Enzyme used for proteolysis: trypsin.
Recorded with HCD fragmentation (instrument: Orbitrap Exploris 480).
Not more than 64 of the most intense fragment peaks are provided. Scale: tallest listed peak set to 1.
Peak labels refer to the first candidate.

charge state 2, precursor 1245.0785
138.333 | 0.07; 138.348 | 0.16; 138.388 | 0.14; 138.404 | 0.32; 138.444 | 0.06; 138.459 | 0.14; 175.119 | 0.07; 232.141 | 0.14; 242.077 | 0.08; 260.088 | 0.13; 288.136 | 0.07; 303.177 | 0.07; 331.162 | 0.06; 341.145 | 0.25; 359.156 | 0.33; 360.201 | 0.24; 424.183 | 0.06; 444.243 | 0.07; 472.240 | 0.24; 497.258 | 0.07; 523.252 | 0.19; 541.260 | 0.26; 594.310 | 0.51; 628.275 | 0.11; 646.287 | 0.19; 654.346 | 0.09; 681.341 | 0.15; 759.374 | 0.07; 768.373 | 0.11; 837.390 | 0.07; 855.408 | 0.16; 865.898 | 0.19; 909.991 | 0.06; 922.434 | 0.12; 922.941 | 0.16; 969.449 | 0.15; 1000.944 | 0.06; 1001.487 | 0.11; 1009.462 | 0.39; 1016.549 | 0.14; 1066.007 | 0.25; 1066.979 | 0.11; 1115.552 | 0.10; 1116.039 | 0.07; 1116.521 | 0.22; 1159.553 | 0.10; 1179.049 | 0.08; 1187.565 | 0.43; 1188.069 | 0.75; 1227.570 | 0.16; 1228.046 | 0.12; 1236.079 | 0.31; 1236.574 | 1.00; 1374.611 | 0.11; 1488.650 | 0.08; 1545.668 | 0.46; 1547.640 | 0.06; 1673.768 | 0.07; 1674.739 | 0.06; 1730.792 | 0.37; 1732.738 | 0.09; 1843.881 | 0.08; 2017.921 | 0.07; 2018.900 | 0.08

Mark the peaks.
y1 +R (175.12), y2 +G (232.14), y3 +A (303.18), y4 +G (360.20), y5 +H (497.26), y6 +P (594.31), y7 +S (681.34), y8 +S (768.37), y9 +S (855.41), y10 +N (969.45), y11 +F (1116.52), y13 +EE (1374.61), y14 +N (1488.65), y15 +G (1545.67), y16 +K (1673.77), y16++ (837.39), y17 +G (1730.79), y17++ (865.90), y18 +I (1843.88), y18++ (922.43), y19 +C[+71.0371] (2017.92), y19++ (1009.46), y20++ +I (1066.01), y23++ +GSV (1187.57), b3 +DGS (260.09), b4 +V (359.16), b5 +I (472.24), b6 +C[+71.0371] (646.29), b7 +I (759.37), b11 (1115.55), y19-NH3++ (1000.94), y23-NH3++ (1179.05), b3-H2O (242.08), b4-H2O (341.15), b6-H2O (628.28), b12-NH3 (1227.57), a4 (331.16), a5 (444.24), p-H2O++ (1236.08), p-NH3++ (1236.57), int(IC[+71.0371]) (288.14), y18++ iso1 (922.94), y23++ iso1 (1188.07)

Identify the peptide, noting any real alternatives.
1. DGSVIC[+71.0371]IGKGNEEFNSSSPHGAGR [90%]

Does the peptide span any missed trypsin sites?
Number missed: 1, directly after K9.

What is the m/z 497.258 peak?
The peak at m/z 497.258 is y5: the last 5 residues (HGAGR), charge 1+.